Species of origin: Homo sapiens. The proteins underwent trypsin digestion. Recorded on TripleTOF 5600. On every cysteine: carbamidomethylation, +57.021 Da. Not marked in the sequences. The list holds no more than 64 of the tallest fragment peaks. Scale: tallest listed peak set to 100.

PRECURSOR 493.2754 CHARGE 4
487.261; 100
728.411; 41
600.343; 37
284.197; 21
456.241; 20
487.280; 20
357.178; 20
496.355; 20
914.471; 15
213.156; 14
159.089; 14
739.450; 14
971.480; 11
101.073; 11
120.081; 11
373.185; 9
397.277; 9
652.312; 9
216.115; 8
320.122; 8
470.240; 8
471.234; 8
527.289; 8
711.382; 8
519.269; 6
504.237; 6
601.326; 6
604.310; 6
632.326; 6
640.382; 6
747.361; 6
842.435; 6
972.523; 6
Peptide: AVIVIQDIFGWQLPNTR
ID confidence: fairly confident
Calculated monoisotopic mass: 1969.0785 Da
Matched intensity: 64%
Bonds covered: 7 of 16
From protein: Carboxymethylenebutenolidase homolog (CMBL, Q96DG6)
Location: 44-60
Order not fixed by the main ion series: A1-I3, V4-I5, Q6-D7, I8-G10, P14-R17
Annotated peaks:
- y4, 487.261
- y5, 600.343
- y6, 728.411
- y7, 914.471
- b3, 284.197
- b5, 496.355
- b7, 739.450
- y3-NH3, 373.185
- y4-NH3, 470.240
- y6-NH3, 711.382
- internal IQD, 357.178
- imm F, 120.081
- imm W, 159.089